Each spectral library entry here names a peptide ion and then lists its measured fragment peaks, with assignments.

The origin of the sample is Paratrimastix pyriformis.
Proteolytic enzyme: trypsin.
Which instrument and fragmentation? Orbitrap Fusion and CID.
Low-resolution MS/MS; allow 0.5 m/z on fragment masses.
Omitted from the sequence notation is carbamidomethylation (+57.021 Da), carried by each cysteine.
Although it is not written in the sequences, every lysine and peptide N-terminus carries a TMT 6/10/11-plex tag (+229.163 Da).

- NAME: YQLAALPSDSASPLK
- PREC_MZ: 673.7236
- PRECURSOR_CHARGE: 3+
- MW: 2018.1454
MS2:
mz[889.7] = 999 = b6
mz[586.4] = 695 = y3
mz[717.3] = 355 = b12^2
mz[556.9] = 254 = y9-H2O^2
mz[565.8] = 221 = y9^2
mz[776.5] = 207 = b5
mz[661.7] = 174
mz[664.8] = 170 = b11-H2O^2
mz[376.2] = 163 = y1
mz[545.2] = 153
mz[638.4] = 132 = b10^2
mz[440.2] = 129
mz[629.4] = 104 = b10-H2O^2
mz[293.7] = 102 = y3^2
mz[587.3] = 89 = y3 isotope
mz[337.3] = 81 = y4^2
mz[489.4] = 80 = y2
mz[445.3] = 65
mz[300.2] = 63
mz[388.7] = 58
mz[369.2] = 57
mz[658.3] = 56
mz[1130.7] = 55 = y9
mz[708.4] = 53 = b12-H2O^2
mz[594.9] = 52 = b9^2
mz[1112.8] = 52
mz[813.5] = 50
mz[655.8] = 49
mz[744.4] = 49 = y5
mz[1433.8] = 47 = b12
mz[822.6] = 47 = b14^2
mz[527.2] = 46
mz[705.4] = 42 = b4
mz[613.2] = 39
mz[718.2] = 36
mz[585.4] = 33
mz[703.4] = 33
mz[1346.8] = 32 = b11
mz[634.1] = 32
mz[641.3] = 31
mz[387.2] = 29
mz[353.2] = 27
mz[282.2] = 27
mz[655.1] = 26
mz[407.4] = 25
mz[754.8] = 25
mz[622.4] = 25 = y10^2
mz[643.3] = 25
mz[777.6] = 25 = b5 isotope
mz[230.2] = 24
mz[566.6] = 23
mz[640.4] = 22
mz[888.3] = 22
mz[422.2] = 22
mz[784.9] = 21
mz[538.4] = 21
mz[806.9] = 21
mz[576.0] = 21
mz[756.9] = 20 = b13-H2O^2
mz[493.6] = 20
mz[726.4] = 20
mz[441.3] = 19
mz[1188.8] = 19 = b9
mz[509.2] = 18
Assignment confidence: 99%

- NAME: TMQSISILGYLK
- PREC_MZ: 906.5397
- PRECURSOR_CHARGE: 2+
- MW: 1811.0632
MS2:
mz[709.4] = 999 = y4
mz[897.6] = 811 = prec-H2O^2
mz[1022.7] = 702 = y7
mz[822.5] = 681 = y5
mz[1103.8] = 666 = b8
mz[1511.9] = 628
mz[1511.0] = 616
mz[1657.2] = 549
mz[1222.9] = 465 = y9
mz[376.4] = 460 = y1
mz[877.4] = 457 = b6
mz[990.7] = 444 = b7
mz[882.2] = 425
mz[935.6] = 406 = y6
mz[489.4] = 388 = y2
mz[1436.9] = 386 = b11
mz[972.6] = 381 = b7-H2O
mz[940.1] = 367
mz[677.4] = 364 = b4
mz[1323.8] = 364 = b10
mz[790.3] = 360 = b5
mz[1193.6] = 348
mz[619.4] = 343
mz[590.3] = 338 = b3
mz[1160.8] = 325 = b9
mz[1194.7] = 322
mz[1655.0] = 318
mz[1658.2] = 303
mz[301.3] = 301
mz[1265.8] = 279
mz[1266.8] = 269
mz[633.9] = 254
mz[856.6] = 242
mz[1135.8] = 240 = y8
mz[1351.1] = 240
mz[1509.9] = 233
mz[762.3] = 233 = a5
mz[1253.5] = 230
mz[1654.0] = 222
mz[1195.8] = 221
mz[462.3] = 221 = b2
mz[772.4] = 220 = b5-H2O
mz[652.4] = 208 = y3
mz[1656.0] = 207
mz[850.0] = 202
mz[1582.9] = 192
mz[884.6] = 191
mz[618.4] = 186
mz[945.8] = 184
mz[942.2] = 183
mz[941.1] = 182
mz[721.4] = 174
mz[649.2] = 171
mz[1482.0] = 166 = y11
mz[893.2] = 166
mz[1264.8] = 163
mz[779.2] = 163
mz[964.6] = 161
mz[870.7] = 159
mz[847.4] = 155
mz[866.2] = 154
mz[302.4] = 152
mz[617.4] = 150
mz[845.4] = 148
Assignment confidence: 99%

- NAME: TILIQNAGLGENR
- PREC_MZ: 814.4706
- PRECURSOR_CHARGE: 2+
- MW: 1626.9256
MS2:
mz[805.8] = 999 = prec-H2O^2
mz[792.4] = 418
mz[670.4] = 375 = b4
mz[557.3] = 357 = b3
mz[1071.7] = 352 = y10
mz[958.6] = 345 = y9
mz[1473.0] = 307
mz[444.4] = 275 = b2
mz[1184.8] = 269 = y11
mz[798.5] = 267 = b5
mz[1297.9] = 253 = y12
mz[908.8] = 224
mz[830.4] = 203 = y8
mz[1034.6] = 198
mz[716.2] = 181 = y7
mz[331.3] = 173 = b1
mz[1339.9] = 173 = b11
mz[1474.1] = 165
mz[983.6] = 155 = b7
mz[1399.0] = 141
mz[1036.9] = 135
mz[1153.8] = 134 = b9
mz[1471.9] = 134
mz[1033.5] = 128
mz[912.6] = 125 = b6
mz[1040.6] = 115 = b8
mz[289.2] = 112 = y2
mz[1135.8] = 110 = b9-H2O
mz[645.3] = 110 = y6
mz[594.4] = 109
mz[777.6] = 102
mz[1035.7] = 101
mz[782.4] = 99
mz[593.3] = 96
mz[1470.9] = 95
mz[345.3] = 91
mz[492.3] = 86
mz[797.5] = 82
mz[783.5] = 81
mz[794.2] = 80
mz[796.7] = 78
mz[941.6] = 78 = y9-NH3
mz[940.5] = 76 = y9-H2O
mz[1453.8] = 76 = b12
mz[475.3] = 75 = y4
mz[664.4] = 72
mz[595.3] = 71
mz[529.3] = 70 = a3
mz[1030.8] = 70
mz[681.8] = 69
mz[790.5] = 68
mz[1455.9] = 67
mz[802.4] = 67
mz[230.3] = 64
mz[943.5] = 64
mz[509.3] = 62
mz[1283.8] = 62
mz[1469.9] = 61
mz[773.4] = 60
mz[1032.5] = 54
mz[416.4] = 54 = a2
mz[628.3] = 53 = y6-NH3
mz[795.6] = 51
mz[918.4] = 49
Assignment confidence: 99%